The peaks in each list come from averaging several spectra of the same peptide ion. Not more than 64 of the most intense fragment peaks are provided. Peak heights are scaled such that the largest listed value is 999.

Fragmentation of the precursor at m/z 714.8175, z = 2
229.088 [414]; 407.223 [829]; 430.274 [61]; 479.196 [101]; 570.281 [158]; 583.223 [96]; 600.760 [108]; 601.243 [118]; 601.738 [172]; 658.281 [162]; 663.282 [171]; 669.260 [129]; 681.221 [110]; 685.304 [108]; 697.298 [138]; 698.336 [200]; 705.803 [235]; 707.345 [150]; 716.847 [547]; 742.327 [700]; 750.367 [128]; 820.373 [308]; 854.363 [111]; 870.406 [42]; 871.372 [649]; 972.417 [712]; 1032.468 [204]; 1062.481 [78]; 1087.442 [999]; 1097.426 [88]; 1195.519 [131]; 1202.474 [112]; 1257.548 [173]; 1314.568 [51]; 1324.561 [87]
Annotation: y9 1087.442, y3 407.223, y8 972.417, y6 742.327, y7 871.372, b3 229.088, parent-H2O 2+ 705.803, y11 1257.548, y4 570.281, y5 685.304, y10 2+ 600.760, y12 1314.568
Putative peptide: NGGIDTEGDYPYK, probability 99%
Chemical formula: C62H89N15O24 | Theoretical neutral mass: 1427.6205 Da | Cleavages seen: 10 of 12 | Residues whose order the peaks leave open: P11-K13

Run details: The sample under study is from Zea mays. The data were collected using CID fragmentation.